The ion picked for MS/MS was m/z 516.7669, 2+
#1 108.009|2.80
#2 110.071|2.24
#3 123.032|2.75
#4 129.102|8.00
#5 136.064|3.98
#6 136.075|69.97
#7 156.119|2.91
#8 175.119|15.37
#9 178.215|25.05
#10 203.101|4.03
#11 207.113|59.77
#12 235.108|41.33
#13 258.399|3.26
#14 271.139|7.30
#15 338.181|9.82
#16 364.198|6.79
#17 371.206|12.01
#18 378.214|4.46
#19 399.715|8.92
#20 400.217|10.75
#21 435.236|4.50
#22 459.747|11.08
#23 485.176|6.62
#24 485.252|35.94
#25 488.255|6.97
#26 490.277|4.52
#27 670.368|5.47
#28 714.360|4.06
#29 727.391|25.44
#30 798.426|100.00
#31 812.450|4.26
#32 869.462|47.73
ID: YAAK[GG]FYR (confident, 99%)
Modifications: a diglycine remnant of ubiquitin on K4; Chemical formula: C49H69N13O12; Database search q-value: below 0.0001; Stretches of unproven order: none
Matched peaks: 136.075 -> Imm-Y | 175.119 -> y1 | 207.113 -> a2 | 235.108 -> b2 | 338.181 -> y2 | 364.198 -> y4++ | 399.715 -> y5++ | 435.236 -> y6++ | 485.252 -> y3 | 727.391 -> y4 | 798.426 -> y5 | 869.462 -> y6

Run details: The sample was sourced from Homo sapiens. Experimental condition: strain: HEK293T; material: cells; genotype: mysterin wild type overexpression; extract: K-ε-GG ubiquitin remnant peptide enrichment. Proteins were cut into peptides with trypsin. These are HCD spectra acquired on Orbitrap Fusion Lumos.